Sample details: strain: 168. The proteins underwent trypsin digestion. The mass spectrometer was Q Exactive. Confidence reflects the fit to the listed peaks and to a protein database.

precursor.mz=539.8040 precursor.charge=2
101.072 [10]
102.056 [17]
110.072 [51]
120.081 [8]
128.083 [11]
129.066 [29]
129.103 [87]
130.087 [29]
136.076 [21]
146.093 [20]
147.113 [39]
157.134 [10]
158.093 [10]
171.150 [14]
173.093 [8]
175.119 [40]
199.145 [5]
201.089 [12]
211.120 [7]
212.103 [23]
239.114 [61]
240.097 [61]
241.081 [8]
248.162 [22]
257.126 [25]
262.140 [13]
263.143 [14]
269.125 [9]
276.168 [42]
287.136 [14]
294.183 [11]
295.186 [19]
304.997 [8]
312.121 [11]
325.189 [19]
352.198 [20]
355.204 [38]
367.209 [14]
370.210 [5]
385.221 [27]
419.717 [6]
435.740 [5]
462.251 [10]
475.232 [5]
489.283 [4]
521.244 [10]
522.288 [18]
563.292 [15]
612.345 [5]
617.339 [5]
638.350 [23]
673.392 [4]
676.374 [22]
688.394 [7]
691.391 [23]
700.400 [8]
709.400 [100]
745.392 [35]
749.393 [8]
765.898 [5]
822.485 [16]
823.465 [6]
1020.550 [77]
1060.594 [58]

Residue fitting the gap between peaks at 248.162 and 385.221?
The difference is 137.059, which corresponds to histidine (H), residue mass 137.059.

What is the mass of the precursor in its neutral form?
1077.593 Da, the result of (m/z minus 1.00728) times 2.

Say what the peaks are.
- y6, 709.400
- y1-H2O, 129.103
- b2-NH3, 240.097
- b2-H2O, 239.114
- immonium H, 110.072
- y1, 147.113
- y6++, 355.204
- y1-NH3, 130.087
- y3, 385.221
- b2, 257.126
- y6-H2O, 691.391
- int. PN, 212.103
- b6-H2O, 676.374
- y2, 248.162
- b3-H2O, 352.198
- int. LPN, 325.189
- y7, 822.485
- b5-H2O, 563.292
- y3-H2O, 367.209
- a1, 101.072
- int. PNIH, 462.251
- y5, 612.345
- b3, 370.210

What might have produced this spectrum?
QQLPNIHTK (prob. 99%)

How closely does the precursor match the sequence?
theoretical_mz=539.8038; error=+0.3 ppm.